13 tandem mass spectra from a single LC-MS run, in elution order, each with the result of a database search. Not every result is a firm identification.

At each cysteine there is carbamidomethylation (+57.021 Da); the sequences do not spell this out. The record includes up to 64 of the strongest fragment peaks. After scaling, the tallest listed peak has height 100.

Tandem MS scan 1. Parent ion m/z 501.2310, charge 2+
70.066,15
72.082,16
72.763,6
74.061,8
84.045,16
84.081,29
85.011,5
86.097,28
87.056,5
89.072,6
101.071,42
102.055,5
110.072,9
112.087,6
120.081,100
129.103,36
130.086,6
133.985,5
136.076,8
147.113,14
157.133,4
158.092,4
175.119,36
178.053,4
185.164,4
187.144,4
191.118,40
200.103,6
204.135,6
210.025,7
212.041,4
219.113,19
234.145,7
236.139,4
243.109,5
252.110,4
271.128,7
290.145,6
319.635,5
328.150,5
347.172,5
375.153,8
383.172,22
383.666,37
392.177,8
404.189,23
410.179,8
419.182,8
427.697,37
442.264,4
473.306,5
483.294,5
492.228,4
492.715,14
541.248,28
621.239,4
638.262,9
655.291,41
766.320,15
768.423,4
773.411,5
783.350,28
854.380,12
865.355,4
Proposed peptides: {"FAQNHNDR": "99%"}
Modifications: none
Bonds covered: 7 of 7
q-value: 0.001
Precursor neutral mass: 1000.447 Da
Fragment assignments: 175.119: y1, 290.145: y2, 404.189: y3, 541.248: y4, 271.128: y4^2, 655.291: y5, 328.150: y5^2, 783.350: y6, 392.177: y6^2, 854.380: y7, 427.697: y7^2, 219.113: b2, 347.172: b3, 158.092: y1-17, 638.262: y5-17, 319.635: y5-17^2, 766.320: y6-17, 383.172: y6-18^2, 383.666: y6-17^2, 419.182: y7-17^2, 191.118: a2, 492.228: prec-18^2, 492.715: prec-17^2, 200.103: int(AQ), 243.109: int(QN), 252.110: int(NH), 84.045: Imm-Q-17, 87.056: Imm-N, 101.071: Imm-Q, 110.072: Imm-H, 112.087: Imm-R-17, 120.081: Imm-F

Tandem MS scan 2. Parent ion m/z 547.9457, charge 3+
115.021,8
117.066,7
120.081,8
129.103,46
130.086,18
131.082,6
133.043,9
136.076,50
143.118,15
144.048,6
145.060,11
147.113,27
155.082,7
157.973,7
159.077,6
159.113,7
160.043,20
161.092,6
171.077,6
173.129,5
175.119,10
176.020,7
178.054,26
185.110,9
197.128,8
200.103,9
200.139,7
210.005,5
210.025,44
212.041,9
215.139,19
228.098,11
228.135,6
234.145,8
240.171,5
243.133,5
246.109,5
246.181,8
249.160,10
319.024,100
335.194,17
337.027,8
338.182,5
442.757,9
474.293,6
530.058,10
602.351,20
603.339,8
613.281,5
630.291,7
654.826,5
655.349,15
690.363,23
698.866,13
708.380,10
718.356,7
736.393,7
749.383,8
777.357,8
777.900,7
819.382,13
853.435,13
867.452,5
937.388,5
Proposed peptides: {"SGTSPKRW[+15.9949]IYDTSK": "60%", "SGTSP[+15.9949]KRWIYDTSK": "15%"}
These differ only in where the modification sits.
Precursor neutral mass: 1640.815 Da
Fragment assignments (best match): 147.113: y1, 234.145: y2, 335.194: y3, 613.281: y5, 655.349: y10^2, 698.866: y11^2, 749.383: y12^2, 777.900: y13^2, 145.060: b2, 246.109: b3, 129.103: y1-18, 130.086: y1-17, 228.098: b3-18, 117.066: a2, 136.076: Imm-Y

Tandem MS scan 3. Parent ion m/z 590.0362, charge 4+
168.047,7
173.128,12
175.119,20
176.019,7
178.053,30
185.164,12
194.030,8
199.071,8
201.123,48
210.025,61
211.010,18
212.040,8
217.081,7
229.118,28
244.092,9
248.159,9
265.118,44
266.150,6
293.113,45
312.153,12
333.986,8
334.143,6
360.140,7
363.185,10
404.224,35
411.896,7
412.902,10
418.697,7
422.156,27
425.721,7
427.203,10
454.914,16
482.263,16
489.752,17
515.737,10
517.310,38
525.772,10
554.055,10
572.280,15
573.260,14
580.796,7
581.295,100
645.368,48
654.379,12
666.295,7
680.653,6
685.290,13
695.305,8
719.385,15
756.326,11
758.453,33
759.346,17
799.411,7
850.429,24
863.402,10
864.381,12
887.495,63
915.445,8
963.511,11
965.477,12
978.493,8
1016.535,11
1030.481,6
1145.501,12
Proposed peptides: {"VEAQGGKGANLWDDGSTHDAVTK isolated at M+1": "85%"}
Modifications: none
Bonds covered: 6 of 22
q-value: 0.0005
Precursor neutral mass: 2356.116 Da (M+1 peak)
Fragment assignments: 248.159: y2, 915.445: y9, 1030.481: y10, 515.737: y10^2, 1145.501: y11, 573.260: y11^2, 666.295: y12^2, 229.118: b2, 201.123: a2

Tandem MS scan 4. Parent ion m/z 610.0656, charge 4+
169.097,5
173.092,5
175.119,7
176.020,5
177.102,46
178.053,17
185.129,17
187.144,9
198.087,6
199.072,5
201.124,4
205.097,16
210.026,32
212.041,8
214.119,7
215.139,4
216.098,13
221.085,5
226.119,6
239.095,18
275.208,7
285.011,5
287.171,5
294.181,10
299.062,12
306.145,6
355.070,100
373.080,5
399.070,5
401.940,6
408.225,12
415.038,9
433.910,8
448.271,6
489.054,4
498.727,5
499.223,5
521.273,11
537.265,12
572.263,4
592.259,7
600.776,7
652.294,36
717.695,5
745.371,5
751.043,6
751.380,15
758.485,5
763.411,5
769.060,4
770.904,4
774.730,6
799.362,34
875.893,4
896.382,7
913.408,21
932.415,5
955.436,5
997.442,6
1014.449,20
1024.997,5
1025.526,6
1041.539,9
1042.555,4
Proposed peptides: {"LATTDEHKEAVESEHQEILKK isolated at M+2": "50%"}
Precursor neutral mass: 2436.233 Da (M+2 peak)
Fragment assignments: 275.208: y2, 758.485: y6, 448.271: y7^2, 1024.997: y17^2, 751.043: y19^3, 774.730: y20^3, 185.129: b2, 751.380: y19^3 iso1

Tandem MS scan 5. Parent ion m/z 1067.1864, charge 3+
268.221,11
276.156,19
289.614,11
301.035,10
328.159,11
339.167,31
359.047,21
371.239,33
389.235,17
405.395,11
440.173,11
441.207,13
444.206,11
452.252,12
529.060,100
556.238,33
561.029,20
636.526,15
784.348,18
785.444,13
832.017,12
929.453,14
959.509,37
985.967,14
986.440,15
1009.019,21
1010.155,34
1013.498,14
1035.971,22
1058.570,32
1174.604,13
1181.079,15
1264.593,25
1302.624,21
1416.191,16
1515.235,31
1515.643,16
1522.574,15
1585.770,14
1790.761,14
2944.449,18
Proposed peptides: {"AVPTN[+0.9840]QDLDTEPKKETEEDVSSPADIIEK": "55%", "AVPTNQDLDTEPKKETEEDVSSPADIIEK isolated at M+1": "20%", "AVPTNQ[+0.9840]DLDTEPKKETEEDVSSPADIIEK": "15%"}
A deamidated peptide is hard to tell from a heavier isotope of the unmodified one.
Precursor neutral mass: 3198.537 Da
Fragment assignments (best match): 276.156: y2, 389.235: y3, 785.444: y7, 959.509: y9, 1058.570: y10, 1302.624: y12, 1416.191: y25^2, 1515.235: y27^2, 1264.593: b12-18

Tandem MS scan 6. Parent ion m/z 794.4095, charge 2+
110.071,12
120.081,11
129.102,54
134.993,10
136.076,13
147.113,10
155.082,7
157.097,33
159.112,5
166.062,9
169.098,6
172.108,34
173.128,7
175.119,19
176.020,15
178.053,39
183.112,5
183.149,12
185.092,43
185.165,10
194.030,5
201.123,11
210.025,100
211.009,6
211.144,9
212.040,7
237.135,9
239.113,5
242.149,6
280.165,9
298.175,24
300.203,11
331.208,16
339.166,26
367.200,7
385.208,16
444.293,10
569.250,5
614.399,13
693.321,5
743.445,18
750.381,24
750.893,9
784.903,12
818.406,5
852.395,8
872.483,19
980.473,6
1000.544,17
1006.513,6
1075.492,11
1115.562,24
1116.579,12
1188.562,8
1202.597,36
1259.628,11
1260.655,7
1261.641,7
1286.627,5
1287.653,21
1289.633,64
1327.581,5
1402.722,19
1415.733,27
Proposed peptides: {"SPLSSDQEEGLLGVR isolated at M+1": "99%"}
Modifications: none
Bonds covered: 12 of 14
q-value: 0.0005
Precursor neutral mass: 1586.804 Da (M+1 peak)
Fragment assignments: 175.119: y1, 331.208: y3, 444.293: y4, 614.399: y6, 743.445: y7, 872.483: y8, 1000.544: y9, 1115.562: y10, 1202.597: y11, 1289.633: y12, 1402.722: y13, 750.381: y14^2, 185.092: b2, 298.175: b3, 385.208: b4, 280.165: b3-18, 367.200: b4-18, 569.250: b6-18, 157.097: a2, 784.903: prec-18^2, 173.128: int(LS-28), 183.112: int(LS-18), 183.149: int(PL-28), 201.123: int(LS), 211.144: int(PL)

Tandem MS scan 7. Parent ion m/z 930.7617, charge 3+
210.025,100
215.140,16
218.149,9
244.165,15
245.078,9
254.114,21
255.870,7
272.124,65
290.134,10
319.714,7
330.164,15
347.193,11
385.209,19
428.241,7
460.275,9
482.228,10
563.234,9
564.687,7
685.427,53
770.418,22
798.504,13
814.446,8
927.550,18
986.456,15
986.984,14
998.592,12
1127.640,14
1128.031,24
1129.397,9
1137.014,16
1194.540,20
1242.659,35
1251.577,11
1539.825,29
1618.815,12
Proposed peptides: {"STTLDGDEDDDSPTVDEAELPKIEAK": "99%"}
Modifications: none
Bonds covered: 14 of 25
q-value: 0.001
Protein match: Protein decapping 5 (DCP5, Q9C658)
Precursor neutral mass: 2789.263 Da
Fragment assignments: 218.149: y2, 347.193: y3, 460.275: y4, 685.427: y6, 798.504: y7, 927.550: y8, 998.592: y9, 1127.640: y10, 1242.659: y11, 1539.825: y14, 770.418: y14^2, 986.456: y18^2, 1137.014: y21^2, 1194.540: y22^2, 290.134: b3, 330.164: y3-17, 1128.031: y21-18^2, 272.124: b3-18, 385.209: b4-18, 215.140: int(TL), 245.078: int(DE)

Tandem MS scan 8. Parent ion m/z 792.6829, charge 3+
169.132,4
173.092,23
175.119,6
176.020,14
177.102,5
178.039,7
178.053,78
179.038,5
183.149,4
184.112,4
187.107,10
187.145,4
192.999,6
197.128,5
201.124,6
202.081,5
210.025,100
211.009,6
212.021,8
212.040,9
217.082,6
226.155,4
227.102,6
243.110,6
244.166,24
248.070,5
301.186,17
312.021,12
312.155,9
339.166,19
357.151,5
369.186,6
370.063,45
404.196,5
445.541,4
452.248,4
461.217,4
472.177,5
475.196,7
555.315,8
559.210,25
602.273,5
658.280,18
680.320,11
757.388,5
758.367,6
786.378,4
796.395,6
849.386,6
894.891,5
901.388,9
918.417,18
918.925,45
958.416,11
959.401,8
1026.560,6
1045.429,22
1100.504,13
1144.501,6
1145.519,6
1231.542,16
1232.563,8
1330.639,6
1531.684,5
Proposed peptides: {"SCGGLKPVDEGMVSGGWVSDNSH isolated at M+1": "99%"}
Modifications: only the fixed ones
Bonds covered: 12 of 22
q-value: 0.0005
Precursor neutral mass: 2375.027 Da (M+1 peak)
Fragment assignments: 243.110: y2, 357.151: y3, 472.177: y4, 559.210: y5, 658.280: y6, 901.388: y8, 1045.429: y10, 1144.501: y11, 248.070: b2, 475.196: b5, 1100.504: b11, 1231.542: b12, 1531.684: b16, 202.081: int(SGG), 312.155: int(PVD)

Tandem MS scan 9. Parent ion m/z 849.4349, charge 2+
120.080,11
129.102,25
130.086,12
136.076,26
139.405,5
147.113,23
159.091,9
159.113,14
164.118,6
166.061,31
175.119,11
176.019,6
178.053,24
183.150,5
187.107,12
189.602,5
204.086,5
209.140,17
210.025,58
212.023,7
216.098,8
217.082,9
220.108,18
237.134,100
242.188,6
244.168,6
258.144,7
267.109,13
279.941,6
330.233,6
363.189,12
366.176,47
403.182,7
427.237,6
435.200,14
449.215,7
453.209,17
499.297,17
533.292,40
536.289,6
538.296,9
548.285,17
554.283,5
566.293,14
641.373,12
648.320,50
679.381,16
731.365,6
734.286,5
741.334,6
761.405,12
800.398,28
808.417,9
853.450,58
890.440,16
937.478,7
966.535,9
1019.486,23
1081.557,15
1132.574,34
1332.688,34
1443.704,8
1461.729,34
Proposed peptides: {"VHESILEEIN[+0.9840]GLSEK": "99%"}
Modifications: deamidation on N10
Bonds covered: 11 of 14
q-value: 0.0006
Precursor neutral mass: 1696.855 Da
Fragment assignments: 147.113: y1, 363.189: y3, 533.292: y5, 648.320: y6, 761.405: y7, 890.440: y8, 1019.486: y9, 1132.574: y10, 1332.688: y12, 1461.729: y13, 731.365: y13^2, 237.134: b2, 366.176: b3, 453.209: b4, 566.293: b5, 679.381: b6, 808.417: b7, 129.102: y1-18, 130.086: y1-17, 258.144: y2-18, 435.200: b4-18, 548.285: b5-18, 209.140: a2, 538.296: a5, 217.082: int(ES), 267.109: int(HE)

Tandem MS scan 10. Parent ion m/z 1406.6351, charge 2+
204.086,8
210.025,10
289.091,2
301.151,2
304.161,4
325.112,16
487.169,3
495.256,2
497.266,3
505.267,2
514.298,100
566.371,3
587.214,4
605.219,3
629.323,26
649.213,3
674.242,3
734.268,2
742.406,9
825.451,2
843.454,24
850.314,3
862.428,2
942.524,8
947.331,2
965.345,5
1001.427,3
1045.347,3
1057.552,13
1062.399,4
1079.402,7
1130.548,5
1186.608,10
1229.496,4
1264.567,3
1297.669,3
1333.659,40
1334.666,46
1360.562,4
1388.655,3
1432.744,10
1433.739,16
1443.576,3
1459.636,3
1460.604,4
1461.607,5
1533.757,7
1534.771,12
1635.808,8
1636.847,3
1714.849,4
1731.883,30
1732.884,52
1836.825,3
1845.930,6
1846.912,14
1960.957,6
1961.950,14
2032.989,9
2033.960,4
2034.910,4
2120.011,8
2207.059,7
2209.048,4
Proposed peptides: {"MVDDGSSSADN[+0.9840]PTTVFEDVTLDPIER isolated at M+1": "85%", "MVDDGSSSADNPTTVFEDVTLDPIER isolated at M+2": "5%"}
A deamidated peptide is hard to tell from a heavier isotope of the unmodified one.
Modifications: deamidation on N11
Bonds covered: 17 of 25
Precursor neutral mass: 2811.256 Da (M+1 peak)
Fragment assignments (best match): 304.161: y2, 514.298: y4, 629.323: y5, 742.406: y6, 843.454: y7, 942.524: y8, 1057.552: y9, 1186.608: y10, 1333.659: y11, 1432.744: y12, 1533.757: y13, 1731.883: y15, 1846.912: y16, 1961.950: y17, 2032.989: y18, 2120.011: y19, 2207.059: y20, 605.219: b6, 850.314: b9, 965.345: b10, 497.266: y4-17, 825.451: y7-18, 1714.849: y15-17, 587.214: b6-18, 674.242: b7-18, 947.331: b10-18, 1460.604: b15-18, 1334.666: y11 iso1, 1433.739: y12 iso1, 1461.607: b15-18 iso1, 1534.771: y13 iso1, 1732.884: y15 iso1

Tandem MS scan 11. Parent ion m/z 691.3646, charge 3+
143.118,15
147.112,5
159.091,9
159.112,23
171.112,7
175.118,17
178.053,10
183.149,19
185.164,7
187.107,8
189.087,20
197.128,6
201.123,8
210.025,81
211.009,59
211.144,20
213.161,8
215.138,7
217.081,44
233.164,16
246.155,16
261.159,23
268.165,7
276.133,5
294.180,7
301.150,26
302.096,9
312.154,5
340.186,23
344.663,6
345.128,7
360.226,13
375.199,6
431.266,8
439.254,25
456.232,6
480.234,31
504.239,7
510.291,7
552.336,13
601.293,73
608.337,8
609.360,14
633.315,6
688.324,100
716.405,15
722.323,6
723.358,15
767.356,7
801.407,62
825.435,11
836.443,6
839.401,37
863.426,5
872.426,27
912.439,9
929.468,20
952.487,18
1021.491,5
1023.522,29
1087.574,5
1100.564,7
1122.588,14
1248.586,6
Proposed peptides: unassigned
Precursor neutral mass: 2071.072 Da

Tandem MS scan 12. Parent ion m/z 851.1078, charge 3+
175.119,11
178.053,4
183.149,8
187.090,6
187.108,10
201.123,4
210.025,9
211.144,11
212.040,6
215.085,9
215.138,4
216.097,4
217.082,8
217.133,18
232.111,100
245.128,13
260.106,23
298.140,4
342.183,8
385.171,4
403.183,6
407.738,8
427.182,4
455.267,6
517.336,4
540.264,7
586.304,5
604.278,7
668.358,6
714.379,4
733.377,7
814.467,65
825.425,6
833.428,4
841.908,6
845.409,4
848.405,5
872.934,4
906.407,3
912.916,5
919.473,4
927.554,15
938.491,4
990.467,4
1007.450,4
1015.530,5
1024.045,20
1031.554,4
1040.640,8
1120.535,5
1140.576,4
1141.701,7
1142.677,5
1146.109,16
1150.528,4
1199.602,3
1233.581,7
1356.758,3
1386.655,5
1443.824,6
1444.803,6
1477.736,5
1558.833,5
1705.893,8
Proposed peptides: {"CVPFPLMFDSSQTLLPAEELKK isolated at M+1": "99%"}
Modifications: only the fixed ones
Bonds covered: 11 of 21
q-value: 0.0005
Precursor neutral mass: 2550.302 Da (M+1 peak)
Fragment assignments: 517.336: y4, 814.467: y7, 407.738: y7^2, 927.554: y8, 1040.640: y9, 1141.701: y10, 1356.758: y12, 1443.824: y13, 1558.833: y14, 1705.893: y15, 1024.045: y18^2, 1146.109: y20^2, 260.106: b2, 845.409: b7, 1015.530: y18-17^2, 232.111: a2, 183.149: int(PL-28), 211.144: int(PL), 215.138: int(TL), 216.097: int(SQ), 217.133: int(PF-28), 245.128: int(PF), 298.140: int(PAE), 342.183: int(PFP), 427.182: int(PAEE), 455.267: int(PFPL), 540.264: int(PAEEL), 586.304: int(PFPLM), 604.278: int(PLMFD), 733.377: int(PFPLMF)

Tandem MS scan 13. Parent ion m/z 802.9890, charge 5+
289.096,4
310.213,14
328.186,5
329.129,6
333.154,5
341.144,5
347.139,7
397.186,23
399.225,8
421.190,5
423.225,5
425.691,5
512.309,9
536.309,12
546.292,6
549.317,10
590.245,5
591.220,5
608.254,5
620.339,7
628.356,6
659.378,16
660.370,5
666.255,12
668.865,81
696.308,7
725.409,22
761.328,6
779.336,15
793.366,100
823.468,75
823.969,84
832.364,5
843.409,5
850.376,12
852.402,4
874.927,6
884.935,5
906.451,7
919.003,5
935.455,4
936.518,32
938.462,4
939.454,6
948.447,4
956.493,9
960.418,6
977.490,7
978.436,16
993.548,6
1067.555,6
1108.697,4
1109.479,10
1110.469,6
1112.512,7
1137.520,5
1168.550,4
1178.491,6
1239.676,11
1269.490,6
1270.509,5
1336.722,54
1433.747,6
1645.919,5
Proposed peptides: {"TFCQELAQMCYVSGMAFNPEPVLPPVSARPEQVEK isolated at M+1": "85%"}
Modifications: only the fixed ones
Bonds covered: 12 of 34
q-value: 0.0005
Precursor neutral mass: 4009.909 Da (M+1 peak)
Fragment assignments: 1239.676: y11, 620.339: y11^2, 1336.722: y12, 668.865: y12^2, 725.409: y13^2, 1645.919: y15, 823.468: y15^2, 549.317: y15^3, 936.518: y17^2, 993.548: y18^2, 666.255: b5, 779.336: b6, 850.376: b7, 978.436: b8, 1109.479: b9, 1269.490: b10, 761.328: b6-18, 832.364: b7-18, 960.418: b8-18, 289.096: int(CQ), 310.213: int(PVL), 333.154: int(AFN), 341.144: int(NPE), 347.139: int(SGMA), 423.225: int(PEPV), 536.309: int(PEPVL), 823.969: y15^2 iso1

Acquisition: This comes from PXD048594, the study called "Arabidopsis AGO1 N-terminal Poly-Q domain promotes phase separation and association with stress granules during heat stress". This sample is of Arabidopsis thaliana origin. Protease for the digest: trypsin. MS used: Q Exactive Plus.